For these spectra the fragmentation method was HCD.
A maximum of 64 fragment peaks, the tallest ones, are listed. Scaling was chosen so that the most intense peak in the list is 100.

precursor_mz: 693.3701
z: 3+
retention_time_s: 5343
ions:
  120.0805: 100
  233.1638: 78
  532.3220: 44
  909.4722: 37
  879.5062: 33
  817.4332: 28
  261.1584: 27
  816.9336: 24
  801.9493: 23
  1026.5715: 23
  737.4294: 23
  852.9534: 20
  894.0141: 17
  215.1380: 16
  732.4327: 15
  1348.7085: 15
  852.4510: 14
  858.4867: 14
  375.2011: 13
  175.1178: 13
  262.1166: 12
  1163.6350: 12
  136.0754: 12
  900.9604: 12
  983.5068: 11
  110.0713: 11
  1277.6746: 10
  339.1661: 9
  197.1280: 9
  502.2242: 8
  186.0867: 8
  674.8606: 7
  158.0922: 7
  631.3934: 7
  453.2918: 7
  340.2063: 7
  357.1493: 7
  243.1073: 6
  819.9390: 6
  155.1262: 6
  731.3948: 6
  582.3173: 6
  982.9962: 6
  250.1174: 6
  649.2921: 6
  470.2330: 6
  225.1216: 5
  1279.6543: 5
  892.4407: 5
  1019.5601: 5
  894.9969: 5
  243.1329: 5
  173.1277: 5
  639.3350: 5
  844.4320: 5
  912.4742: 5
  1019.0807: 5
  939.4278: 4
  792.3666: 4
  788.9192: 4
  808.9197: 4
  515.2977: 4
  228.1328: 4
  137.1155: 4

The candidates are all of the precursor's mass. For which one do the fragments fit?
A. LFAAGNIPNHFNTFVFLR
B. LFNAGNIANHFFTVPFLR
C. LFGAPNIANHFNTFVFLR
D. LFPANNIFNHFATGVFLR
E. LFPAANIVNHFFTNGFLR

Answer: B

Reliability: 0.99
Fragment annotation: 110.07 -> immonium H; 120.08 -> immonium F; 158.09 -> y1-NH3; 175.12 -> y1; 186.09 -> internal-NA; 197.13 -> internal-VP; 228.13 -> internal-NI; 233.16 -> a2; 243.11 -> internal-NAG; 261.16 -> b2; 262.12 -> internal-FN; 357.15 -> internal-NAGN; 375.20 -> b3; 515.30 -> y4-NH3; 532.32 -> y4; 582.32 -> y9(2+); 631.39 -> y5; 639.34 -> y10(2+); 674.86 -> y11(2+); 731.39 -> y12(2+); 732.43 -> y6; 816.93 -> y14(2+); 817.43 -> y14(2+) isotope; 852.45 -> y15(2+); 852.95 -> y15(2+) isotope; 879.51 -> y7; 900.96 -> y16-NH3(2+); 909.47 -> y16(2+); 983.00 -> y17(2+); 1026.57 -> y8; 1163.64 -> y9; 1277.67 -> y10; 1348.71 -> y11